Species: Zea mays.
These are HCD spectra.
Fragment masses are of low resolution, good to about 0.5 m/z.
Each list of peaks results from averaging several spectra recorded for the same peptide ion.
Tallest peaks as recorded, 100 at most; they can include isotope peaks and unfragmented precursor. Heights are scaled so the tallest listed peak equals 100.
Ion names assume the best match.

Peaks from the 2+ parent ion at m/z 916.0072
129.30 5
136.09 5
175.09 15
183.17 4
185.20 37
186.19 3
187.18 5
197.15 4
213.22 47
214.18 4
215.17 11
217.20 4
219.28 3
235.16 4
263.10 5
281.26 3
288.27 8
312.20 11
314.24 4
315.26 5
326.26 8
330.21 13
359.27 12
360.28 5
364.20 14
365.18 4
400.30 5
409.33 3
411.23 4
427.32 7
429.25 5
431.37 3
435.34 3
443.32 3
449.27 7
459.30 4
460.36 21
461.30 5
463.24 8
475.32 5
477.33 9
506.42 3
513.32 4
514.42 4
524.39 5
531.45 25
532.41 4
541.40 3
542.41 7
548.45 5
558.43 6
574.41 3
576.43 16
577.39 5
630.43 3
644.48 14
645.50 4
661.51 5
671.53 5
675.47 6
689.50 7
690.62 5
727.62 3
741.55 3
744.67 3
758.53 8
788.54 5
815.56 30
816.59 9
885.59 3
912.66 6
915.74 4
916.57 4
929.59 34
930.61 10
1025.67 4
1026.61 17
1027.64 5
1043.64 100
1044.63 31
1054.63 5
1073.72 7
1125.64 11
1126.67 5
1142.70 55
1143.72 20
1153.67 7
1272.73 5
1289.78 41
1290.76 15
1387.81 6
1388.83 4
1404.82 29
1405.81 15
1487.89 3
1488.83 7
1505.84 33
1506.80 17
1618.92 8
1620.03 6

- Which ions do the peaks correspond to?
  * 175.09 = y(1) +R
* 288.27 = y(2) +L
* 359.27 = y(3) +A
* 460.36 = y(4) +T
* 531.45 = y(5) +A
* 644.48 = y(6) +L
* 758.53 = y(7) +N
* 815.56 = y(8) +G
* 929.59 = y(9) +N
* 1043.64 = y(10) +N
* 1142.70 = y(11) +V
* 1289.78 = y(12) +F
* 1404.82 = y(13) +D
* 1505.84 = y(14) +T
* 1618.92 = y(15) +I
* 213.22 = b(2) +LV
* 326.26 = b(3) +I
* 427.32 = b(4) +T
* 542.41 = b(5) +D
* 689.50 = b(6) +F
* 788.54 = b(7) +V
* 1073.72 = b(10) +NNG
* 443.32 = y(4)-NH3
* 741.55 = y(7)-NH3
* 1025.67 = y(10)-H2O
* 1026.61 = y(10)-NH3
* 1125.64 = y(11)-NH3
* 1387.81 = y(13)-NH3
* 1487.89 = y(14)-H2O
* 1488.83 = y(14)-NH3
* 409.33 = b(4)-H2O
* 524.39 = b(5)-H2O
* 671.53 = b(6)-H2O
* 885.59 = b(8)-NH3
* 185.20 = a(2)
* 661.51 = a(6)
* 461.30 = y(4) iso1
* 532.41 = y(5) iso1
* 816.59 = y(8) iso1
* 930.61 = y(9) iso1
* 1027.64 = y(10)-NH3 iso1
* 1044.63 = y(10) iso1
* 1126.67 = y(11)-NH3 iso1
* 1143.72 = y(11) iso1
* 1290.76 = y(12) iso1
* 1388.83 = y(13)-NH3 iso1
* 1405.81 = y(13) iso1
* 1506.80 = y(14) iso1
* 1620.03 = y(15) iso1

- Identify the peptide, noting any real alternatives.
  LVITDFVNNGNLATALR
Certainty: 0.99